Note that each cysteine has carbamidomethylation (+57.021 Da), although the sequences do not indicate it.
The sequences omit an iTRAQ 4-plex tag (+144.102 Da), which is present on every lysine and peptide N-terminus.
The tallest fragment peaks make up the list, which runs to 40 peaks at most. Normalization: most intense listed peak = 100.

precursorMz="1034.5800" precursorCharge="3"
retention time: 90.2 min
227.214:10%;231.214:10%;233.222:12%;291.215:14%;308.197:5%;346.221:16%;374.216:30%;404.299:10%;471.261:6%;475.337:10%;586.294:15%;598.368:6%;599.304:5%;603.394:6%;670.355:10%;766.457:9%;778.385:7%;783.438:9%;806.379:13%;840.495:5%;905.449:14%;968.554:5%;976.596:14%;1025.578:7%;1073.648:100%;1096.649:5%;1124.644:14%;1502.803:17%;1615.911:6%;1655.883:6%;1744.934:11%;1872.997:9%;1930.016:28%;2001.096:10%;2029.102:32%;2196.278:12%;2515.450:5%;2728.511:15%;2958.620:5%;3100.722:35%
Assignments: y1 +K = 291.22, y2 +I = 404.30, y3 +A = 475.34, y4 +Q = 603.39, y5 +Y = 766.46, y7 +PL = 976.60, y8 +P = 1073.65, y22 = 2728.51, b3 +TGA = 374.22, b5 +PD = 586.29, b7 +GY = 806.38, b8 +V = 905.45, b12 = 1502.80, b14 +LE = 1744.93, b15 +Q = 1873.00, b16 +G = 1930.02, b17 +V = 2029.10, a3 = 346.22, a7 = 778.39, a17 = 2001.10, internal PPL = 308.20, internal PPLY = 471.26, internal PLKD = 598.37, internal PPLYQA = 670.36, internal PLKDLE = 840.50
Call: TGAPDGYVPLKDLEQGVPPLYQAIK - 99%
Calculated monoisotopic mass: 3100.7174 Da | Precursor error: +0.2 ppm | Share of listed intensity explained: 74% | Bond coverage: 15 of 24 | Protein match: peptidylprolyl isomerase (cbf2, A0A1D3HIX3) | Position in protein: 197-221 | Measured neutral mass: 3100.718 Da

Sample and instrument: The specimen is from Neisseria gonorrhoeae. Recorded for this sample: material: cells; medium: GC agar; time: 20 h growth; extract: whole-cell lysate, tryptic peptides; itraq channels: reference strain ATCC 49226 (114) and three cephalosporin-resistant clinical isolates (115, 116, 117). Digestion protease: trypsin. Acquisition was done on Q Exactive.